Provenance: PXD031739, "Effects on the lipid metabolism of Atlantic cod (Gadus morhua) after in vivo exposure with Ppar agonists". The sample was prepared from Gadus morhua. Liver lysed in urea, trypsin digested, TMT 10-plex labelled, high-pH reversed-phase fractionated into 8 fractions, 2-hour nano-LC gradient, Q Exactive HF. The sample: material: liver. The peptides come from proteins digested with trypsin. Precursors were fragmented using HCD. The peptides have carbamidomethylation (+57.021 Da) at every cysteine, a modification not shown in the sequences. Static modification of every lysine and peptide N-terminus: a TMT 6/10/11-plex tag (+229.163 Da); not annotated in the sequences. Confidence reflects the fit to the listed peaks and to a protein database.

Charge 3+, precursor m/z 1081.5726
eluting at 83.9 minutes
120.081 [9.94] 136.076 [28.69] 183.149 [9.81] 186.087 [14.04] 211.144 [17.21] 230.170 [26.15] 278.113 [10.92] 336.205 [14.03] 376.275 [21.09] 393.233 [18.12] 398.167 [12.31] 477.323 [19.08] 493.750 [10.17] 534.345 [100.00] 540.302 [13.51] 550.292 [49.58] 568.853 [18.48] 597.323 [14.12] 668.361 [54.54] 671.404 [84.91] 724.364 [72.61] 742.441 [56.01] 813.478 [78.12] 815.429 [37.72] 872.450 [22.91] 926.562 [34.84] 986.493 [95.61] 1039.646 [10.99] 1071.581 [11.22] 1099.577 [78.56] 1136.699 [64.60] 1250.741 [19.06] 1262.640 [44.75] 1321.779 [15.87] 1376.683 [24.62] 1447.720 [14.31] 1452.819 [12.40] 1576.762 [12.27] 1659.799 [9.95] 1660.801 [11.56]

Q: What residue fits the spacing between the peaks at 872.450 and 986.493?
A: With a residue mass of 114.043, asparagine (N) matches the gap of 114.043.

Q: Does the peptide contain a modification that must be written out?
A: Negative.

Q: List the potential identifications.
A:
- YFGAFGNLYNAETIMANPLIAAHGTK, confident, 99%

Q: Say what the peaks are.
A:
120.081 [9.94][immonium F] 136.076 [28.69][immonium Y] 183.149 [9.81][internal-PL-CO] 186.087 [14.04][internal-NA] 211.144 [17.21][internal-PL] 230.170 [26.15][intact tag] 278.113 [10.92][internal-YN] 336.205 [14.03][y4++] 376.275 [21.09][y1+] 393.233 [18.12][b1+] 398.167 [12.31][?] 477.323 [19.08][y2+] 493.750 [10.17][?] 534.345 [100.00][y3+] 540.302 [13.51][b2+] 550.292 [49.58][?] 568.853 [18.48][y9++] 597.323 [14.12][b3+] 668.361 [54.54][b4+] 671.404 [84.91][y4+] 724.364 [72.61][?] 742.441 [56.01][y5+] 813.478 [78.12][y6+] 815.429 [37.72][b5+] 872.450 [22.91][b6+] 926.562 [34.84][y7+] 986.493 [95.61][b7+] 1039.646 [10.99][y8+] 1071.581 [11.22][a8+] 1099.577 [78.56][b8+] 1136.699 [64.60][y9+] 1250.741 [19.06][y10+] 1262.640 [44.75][b9+] 1321.779 [15.87][y11+] 1376.683 [24.62][b10+] 1447.720 [14.31][b11+] 1452.819 [12.40][y12+] 1576.762 [12.27][b12+] 1659.799 [9.95][b13-H2O+] 1660.801 [11.56][b13-H2O+ isotope]

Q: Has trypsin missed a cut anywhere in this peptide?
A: No missed cleavages.